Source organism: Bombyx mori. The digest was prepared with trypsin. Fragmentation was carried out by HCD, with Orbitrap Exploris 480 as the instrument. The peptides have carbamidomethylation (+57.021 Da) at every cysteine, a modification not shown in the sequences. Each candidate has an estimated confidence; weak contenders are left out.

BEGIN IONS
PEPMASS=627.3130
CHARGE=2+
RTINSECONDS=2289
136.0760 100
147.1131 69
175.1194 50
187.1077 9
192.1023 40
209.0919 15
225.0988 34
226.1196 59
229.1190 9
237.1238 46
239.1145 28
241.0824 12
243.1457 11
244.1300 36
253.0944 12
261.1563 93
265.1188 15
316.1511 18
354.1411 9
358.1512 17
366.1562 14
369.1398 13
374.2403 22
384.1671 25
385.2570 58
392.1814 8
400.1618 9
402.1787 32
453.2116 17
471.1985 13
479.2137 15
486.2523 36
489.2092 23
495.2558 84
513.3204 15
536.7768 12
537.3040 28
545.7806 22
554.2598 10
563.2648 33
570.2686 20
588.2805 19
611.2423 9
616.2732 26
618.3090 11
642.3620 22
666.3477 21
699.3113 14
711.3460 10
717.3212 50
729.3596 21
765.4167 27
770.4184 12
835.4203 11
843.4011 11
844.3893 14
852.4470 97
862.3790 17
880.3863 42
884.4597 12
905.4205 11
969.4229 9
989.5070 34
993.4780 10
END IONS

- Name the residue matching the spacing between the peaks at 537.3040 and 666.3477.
  The distance between the peaks is 129.0437, which fits the residue mass of glutamate (E), 129.0426.

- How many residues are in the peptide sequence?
  10 residues in total.

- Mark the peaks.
  y1+ +K = 147.1131, y2+ +N = 261.1563, y3+ +L = 374.2403, y4+ +Y = 537.3040, y5+ +E = 666.3477, y6+ +V = 765.4167, y7+ +S = 852.4470, y8+ +H = 989.5070, y8++ = 495.2558, y9++ +T = 545.7806, b2+ +YT = 265.1188, b3+ +H = 402.1787, b4+ +S = 489.2092, b5+ +V = 588.2805, b6+ +E = 717.3212, b7+ +Y = 880.3863, b8+ +L = 993.4780, b9++ +N = 554.2598, y2-H2O+ = 243.1457, y2-NH3+ = 244.1300, y7-NH3+ = 835.4203, y8-H2O++ = 486.2523, y9-H2O++ = 536.7768, b3-H2O+ = 384.1671, b4-H2O+ = 471.1985, b5-H2O+ = 570.2686, b6-H2O+ = 699.3113, b7-H2O+ = 862.3790, a2+ = 237.1238, parent-H2O++ = 618.3090, int. SV = 187.1077, int. HS = 225.0988, int. VE = 229.1190, int. TH = 239.1145, int. SVE = 316.1511, int. VEY = 392.1814, int. HSVE = 453.2116, int. SVEY = 479.2137, imm(Y) = 136.0760

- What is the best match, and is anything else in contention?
  YTHSVEYLNK
Match confidence: 0.99
Could also be: none

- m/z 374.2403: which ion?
  m/z 374.2403 corresponds to y3+, i.e. the last 3 residues (LNK), charge 1+.

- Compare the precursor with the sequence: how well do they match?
  Calc. m/z 627.3117, error +2.1 ppm.

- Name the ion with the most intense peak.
  m/z 136.0760, ion imm(Y), the immonium ion of tyrosine.